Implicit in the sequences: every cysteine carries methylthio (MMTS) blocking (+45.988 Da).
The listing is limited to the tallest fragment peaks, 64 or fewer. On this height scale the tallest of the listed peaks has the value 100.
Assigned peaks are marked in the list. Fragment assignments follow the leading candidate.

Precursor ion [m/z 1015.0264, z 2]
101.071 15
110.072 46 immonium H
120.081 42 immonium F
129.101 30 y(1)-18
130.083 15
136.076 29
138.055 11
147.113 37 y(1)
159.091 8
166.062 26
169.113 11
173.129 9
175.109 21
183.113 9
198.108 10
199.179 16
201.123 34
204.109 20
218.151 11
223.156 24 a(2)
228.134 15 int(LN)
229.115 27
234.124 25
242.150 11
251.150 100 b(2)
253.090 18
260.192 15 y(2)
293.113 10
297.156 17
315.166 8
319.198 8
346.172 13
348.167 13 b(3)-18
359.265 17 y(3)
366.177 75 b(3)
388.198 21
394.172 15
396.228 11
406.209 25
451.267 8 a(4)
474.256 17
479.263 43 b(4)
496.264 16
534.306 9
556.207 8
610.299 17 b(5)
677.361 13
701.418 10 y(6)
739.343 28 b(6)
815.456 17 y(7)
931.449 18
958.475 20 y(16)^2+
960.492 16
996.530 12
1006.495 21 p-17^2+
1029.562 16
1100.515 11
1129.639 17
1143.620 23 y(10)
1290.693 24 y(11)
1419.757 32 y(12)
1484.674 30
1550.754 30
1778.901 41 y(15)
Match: LHDLMEFNTLNNLDVIK
Reliability: 0.99
PTMs: none
Molecular formula: C90H145N23O28S
Precursor mass error: +1.6 ppm
Cleavages seen: 12 of 16
Residues whose order the peaks leave open: N8-L10, N12-D14

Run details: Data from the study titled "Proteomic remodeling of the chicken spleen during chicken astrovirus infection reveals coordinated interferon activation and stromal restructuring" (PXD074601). This sample is of Gallus gallus origin. The sample: strain: specific-pathogen-free White Leghorn; material: spleen; time: 4 days post-infection. Protease used: trypsin. The spectra were recorded on Q Exactive.